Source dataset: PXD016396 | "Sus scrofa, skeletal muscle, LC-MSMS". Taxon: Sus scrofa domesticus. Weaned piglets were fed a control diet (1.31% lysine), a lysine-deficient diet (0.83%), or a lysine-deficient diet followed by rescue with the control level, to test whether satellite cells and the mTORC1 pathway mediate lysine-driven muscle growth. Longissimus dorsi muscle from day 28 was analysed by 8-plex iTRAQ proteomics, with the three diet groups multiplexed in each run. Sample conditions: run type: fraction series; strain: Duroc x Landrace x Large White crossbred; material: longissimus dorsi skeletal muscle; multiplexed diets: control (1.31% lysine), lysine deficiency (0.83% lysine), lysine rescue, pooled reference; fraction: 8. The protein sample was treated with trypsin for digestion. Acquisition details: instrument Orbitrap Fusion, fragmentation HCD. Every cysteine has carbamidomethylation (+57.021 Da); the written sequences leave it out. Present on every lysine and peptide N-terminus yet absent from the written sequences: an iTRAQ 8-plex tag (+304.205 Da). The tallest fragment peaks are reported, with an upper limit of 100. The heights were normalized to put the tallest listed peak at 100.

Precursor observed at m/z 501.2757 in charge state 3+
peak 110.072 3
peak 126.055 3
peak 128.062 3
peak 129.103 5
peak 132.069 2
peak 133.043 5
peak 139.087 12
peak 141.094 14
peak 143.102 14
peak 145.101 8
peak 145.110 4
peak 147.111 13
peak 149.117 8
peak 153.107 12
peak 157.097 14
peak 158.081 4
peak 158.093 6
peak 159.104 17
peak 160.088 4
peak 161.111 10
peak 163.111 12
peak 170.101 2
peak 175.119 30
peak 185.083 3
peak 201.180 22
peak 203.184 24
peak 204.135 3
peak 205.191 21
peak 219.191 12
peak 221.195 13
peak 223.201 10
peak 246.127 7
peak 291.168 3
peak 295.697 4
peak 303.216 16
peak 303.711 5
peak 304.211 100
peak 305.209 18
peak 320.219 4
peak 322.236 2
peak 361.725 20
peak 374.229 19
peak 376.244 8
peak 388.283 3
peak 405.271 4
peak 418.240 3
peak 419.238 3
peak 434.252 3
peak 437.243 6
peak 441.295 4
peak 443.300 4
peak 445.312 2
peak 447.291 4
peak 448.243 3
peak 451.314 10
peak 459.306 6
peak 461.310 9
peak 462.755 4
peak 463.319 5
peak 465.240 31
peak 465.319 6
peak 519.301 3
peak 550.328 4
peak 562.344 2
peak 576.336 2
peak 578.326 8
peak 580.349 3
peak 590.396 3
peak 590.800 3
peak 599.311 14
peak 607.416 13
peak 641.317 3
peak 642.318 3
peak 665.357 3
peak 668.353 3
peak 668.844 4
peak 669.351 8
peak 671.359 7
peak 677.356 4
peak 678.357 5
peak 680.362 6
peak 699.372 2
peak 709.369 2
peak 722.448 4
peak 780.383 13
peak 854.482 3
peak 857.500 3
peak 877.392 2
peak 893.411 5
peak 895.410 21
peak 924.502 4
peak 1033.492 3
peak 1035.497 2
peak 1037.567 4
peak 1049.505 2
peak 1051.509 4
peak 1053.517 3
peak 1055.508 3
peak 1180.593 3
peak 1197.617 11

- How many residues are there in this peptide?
  The peptide is 7 residues long.

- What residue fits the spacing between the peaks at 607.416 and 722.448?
  gap=115.032; residue=aspartate (D); residue mass=115.027

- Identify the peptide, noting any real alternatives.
  - CLSDDKR (prob. 98%)

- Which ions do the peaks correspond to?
  y2^2 = 304.211; b1 = 465.240; y1 = 175.119; b5 = 895.410; y3^2 = 361.725; cleaved tag = 305.209; y2 = 607.416; b4 = 780.383; b2 = 578.326; a1 = 437.243; y1-NH3 = 158.093; imm. C(cam) = 133.043; a2 = 550.328; y2-NH3^2 = 295.697; y5 = 924.502; y3 = 722.448; y5^2 = 462.755; b3 = 665.357; y2-NH3 = 590.396; y6^2 = 519.301; y4^2 = 419.238; b5-H2O = 877.392

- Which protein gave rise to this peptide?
  Cofilin-2 (CFL2, Q5G6V9), residues 39 to 45.